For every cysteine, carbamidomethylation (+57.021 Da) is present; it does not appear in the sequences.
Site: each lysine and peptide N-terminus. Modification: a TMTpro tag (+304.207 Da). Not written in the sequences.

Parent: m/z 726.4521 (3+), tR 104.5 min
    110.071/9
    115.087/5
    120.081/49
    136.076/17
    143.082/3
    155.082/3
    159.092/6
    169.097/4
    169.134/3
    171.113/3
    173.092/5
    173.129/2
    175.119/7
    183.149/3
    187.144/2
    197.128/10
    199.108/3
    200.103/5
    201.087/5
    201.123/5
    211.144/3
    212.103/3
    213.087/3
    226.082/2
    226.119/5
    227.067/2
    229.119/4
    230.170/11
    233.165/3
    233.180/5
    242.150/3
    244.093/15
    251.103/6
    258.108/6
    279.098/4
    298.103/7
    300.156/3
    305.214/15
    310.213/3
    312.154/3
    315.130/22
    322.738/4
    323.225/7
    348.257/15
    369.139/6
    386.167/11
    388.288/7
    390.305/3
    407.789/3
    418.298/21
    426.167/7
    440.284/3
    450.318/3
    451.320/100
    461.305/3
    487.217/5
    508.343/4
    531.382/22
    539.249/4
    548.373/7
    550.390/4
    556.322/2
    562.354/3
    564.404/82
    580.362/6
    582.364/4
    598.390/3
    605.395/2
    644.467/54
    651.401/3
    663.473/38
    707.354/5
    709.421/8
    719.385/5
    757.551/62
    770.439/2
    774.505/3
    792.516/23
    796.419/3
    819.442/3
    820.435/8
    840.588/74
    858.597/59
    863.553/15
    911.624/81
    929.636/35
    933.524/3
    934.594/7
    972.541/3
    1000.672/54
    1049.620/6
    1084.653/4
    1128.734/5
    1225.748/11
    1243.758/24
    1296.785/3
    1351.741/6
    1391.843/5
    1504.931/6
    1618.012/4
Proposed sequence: ILLLTAAQDAAEVLK
Posterior probability: 0.99
Bond coverage: 14 of 14
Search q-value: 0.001
Protein: Torsin-1A-interacting protein 1 (Tor1aip1, Q5PQX1)
Residues: 409-423
Ions assigned:
internal AA-CO	115.09
internal AA	143.08
internal TA-H2O	155.08
internal TA	173.09
internal AQ	200.10
internal AE	201.09
internal EV-CO	201.12
internal EV	229.12
internal QD	244.09
internal DAA	258.11
internal AEV	300.16
whole tag	305.21
internal AQD	315.13
internal AAQD	386.17
a1	390.31
b1	418.30
y1	451.32
b2	531.38
y2	564.40
b3	644.47
y3	663.47
b4	757.55
y4-H2O	774.51
y4	792.52
b5-H2O	840.59
b5	858.60
y5	863.55
b6-H2O	911.62
b6	929.64
y6	934.59
b7	1000.67
y7	1049.62
b8	1128.73
b9-H2O	1225.75
b9	1243.76
b10-H2O	1296.79

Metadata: Species: Rattus norvegicus. The sample was digested using trypsin. The measurements were made on Q Exactive HF.